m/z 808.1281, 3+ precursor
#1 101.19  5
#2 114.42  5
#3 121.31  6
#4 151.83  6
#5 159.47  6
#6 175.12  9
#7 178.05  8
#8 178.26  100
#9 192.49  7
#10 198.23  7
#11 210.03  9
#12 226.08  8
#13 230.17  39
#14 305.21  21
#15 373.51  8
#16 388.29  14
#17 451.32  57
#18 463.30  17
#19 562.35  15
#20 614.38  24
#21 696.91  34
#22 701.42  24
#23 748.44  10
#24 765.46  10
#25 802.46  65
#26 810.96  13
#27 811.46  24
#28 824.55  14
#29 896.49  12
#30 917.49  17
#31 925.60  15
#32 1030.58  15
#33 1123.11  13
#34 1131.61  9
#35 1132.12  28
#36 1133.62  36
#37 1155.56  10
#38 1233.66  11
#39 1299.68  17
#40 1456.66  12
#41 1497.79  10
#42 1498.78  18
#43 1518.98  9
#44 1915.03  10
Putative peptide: (tmtpro)-SK(tmtpro)TPTGPDLDTSYK(tmtpro)
ID confidence: very high
Competing matches: n/a
Elemental formula: C89[13C]21H179N19[15N]6O34
Calculated monoisotopic mass: 2421.3573 Da
Precursor error: +2.1 ppm
Share of listed intensity explained: 51%
Bond coverage: 9 of 13
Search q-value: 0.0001
From protein: Nesprin-1 (Syne1, Q6ZWR6)
Protein's organism: Mus musculus
Neutral mass: 2421.362 Da
What each peak is: 802.46 y4, 451.32 y1, 696.91 b8^2, 701.42 y3, 614.38 y2, 811.46 b10^2 13C, 305.21 cleaved tag, 1498.78 y11 13C, 1299.68 y9, 917.49 y5, 463.30 b3^2, 925.60 b3, 562.35 b5^2, 1030.58 y6, 824.55 b2, 810.96 b10^2, 896.49 b12-NH3^2, 1497.79 y11

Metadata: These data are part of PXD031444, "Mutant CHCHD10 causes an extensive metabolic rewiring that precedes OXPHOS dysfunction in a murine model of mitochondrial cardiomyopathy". In terms of species, the sample is from Mus musculus. Sample details: material: heart. The digest was prepared with trypsin. Instrument = Orbitrap Fusion Lumos; fragmentation = HCD.